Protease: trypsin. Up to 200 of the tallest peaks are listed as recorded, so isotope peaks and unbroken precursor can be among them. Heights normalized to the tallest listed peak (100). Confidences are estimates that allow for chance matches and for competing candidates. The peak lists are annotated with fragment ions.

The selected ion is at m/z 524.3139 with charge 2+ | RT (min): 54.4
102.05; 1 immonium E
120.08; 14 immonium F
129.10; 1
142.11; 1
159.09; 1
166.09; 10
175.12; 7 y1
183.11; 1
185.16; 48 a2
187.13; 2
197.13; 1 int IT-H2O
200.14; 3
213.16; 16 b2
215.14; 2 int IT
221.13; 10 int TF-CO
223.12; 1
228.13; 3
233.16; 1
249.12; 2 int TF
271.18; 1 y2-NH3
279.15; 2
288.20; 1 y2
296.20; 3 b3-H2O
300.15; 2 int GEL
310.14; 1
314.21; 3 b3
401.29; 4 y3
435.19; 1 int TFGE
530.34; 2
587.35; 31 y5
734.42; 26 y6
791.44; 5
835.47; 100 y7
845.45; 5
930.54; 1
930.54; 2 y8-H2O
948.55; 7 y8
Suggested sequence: VITFGELLR
How sure: 0.99
Calculated monoisotopic mass: 1046.6124 Da
Cleavages seen: 7 of 8